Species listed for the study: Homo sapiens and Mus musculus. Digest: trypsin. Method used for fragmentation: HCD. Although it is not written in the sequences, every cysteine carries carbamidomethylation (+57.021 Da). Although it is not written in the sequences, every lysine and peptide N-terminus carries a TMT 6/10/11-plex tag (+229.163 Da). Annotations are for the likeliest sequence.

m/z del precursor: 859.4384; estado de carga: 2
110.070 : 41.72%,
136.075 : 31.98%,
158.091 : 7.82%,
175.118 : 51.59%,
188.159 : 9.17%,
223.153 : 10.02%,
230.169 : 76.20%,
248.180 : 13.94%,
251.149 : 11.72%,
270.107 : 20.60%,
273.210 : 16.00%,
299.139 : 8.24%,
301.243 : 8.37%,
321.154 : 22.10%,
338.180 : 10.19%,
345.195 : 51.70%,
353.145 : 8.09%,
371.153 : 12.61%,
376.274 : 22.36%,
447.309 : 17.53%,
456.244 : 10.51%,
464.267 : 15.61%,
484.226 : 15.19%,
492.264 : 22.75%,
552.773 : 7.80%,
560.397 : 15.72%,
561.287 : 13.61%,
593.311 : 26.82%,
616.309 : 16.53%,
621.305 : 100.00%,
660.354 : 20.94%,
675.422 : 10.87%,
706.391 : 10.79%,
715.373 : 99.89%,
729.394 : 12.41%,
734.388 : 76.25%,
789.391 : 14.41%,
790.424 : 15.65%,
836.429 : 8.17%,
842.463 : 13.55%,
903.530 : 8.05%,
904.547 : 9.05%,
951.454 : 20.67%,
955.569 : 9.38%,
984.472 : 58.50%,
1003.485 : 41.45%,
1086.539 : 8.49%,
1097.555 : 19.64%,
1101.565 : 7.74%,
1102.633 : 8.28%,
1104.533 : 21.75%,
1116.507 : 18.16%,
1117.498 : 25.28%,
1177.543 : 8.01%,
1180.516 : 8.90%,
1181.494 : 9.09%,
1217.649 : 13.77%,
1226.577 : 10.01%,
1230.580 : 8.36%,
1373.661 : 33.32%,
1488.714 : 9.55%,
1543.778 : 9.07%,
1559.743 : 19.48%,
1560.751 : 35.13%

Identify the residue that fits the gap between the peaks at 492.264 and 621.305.
A residue mass of 129.043, that of glutamate (E), matches the observed gap of 129.041.

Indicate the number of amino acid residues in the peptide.
12 amino acid residues.

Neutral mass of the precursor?
First m/z − 1.00728, then × 2: 1716.862 Da.

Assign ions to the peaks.
imm Y at 136.075; y_1-NH3 at 158.091; y_1 at 175.118; whole tag at 230.169; internal PGD at 270.107; y_2-NH3 at 321.154; y_2 at 338.180; b_1 at 345.195; internal PGDT at 371.153; a_2 at 464.267; y_8-NH3²⁺ at 484.226; b_2 at 492.264; a_3 at 593.311; b_3 at 621.305; a_4 at 706.391; y_5 at 715.373; b_4 at 734.388; y_8 at 984.472; b_7 at 1003.485; y_9 at 1097.555; b_8 at 1104.533; y_11 at 1373.661

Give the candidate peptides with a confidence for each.
  DFELPGDTLYYR (0.99)
Likely interfering peptide: AMEVEM[Oxidation]EDLHLQIDDIAK, 3+, precursor 858.78. Ions: y_1 at 376.274; y_2 at 447.309; y_3 at 560.397; b_3 at 561.287; b_4 at 660.354; y_4 at 675.422; b_5 at 789.391; y_6 at 903.530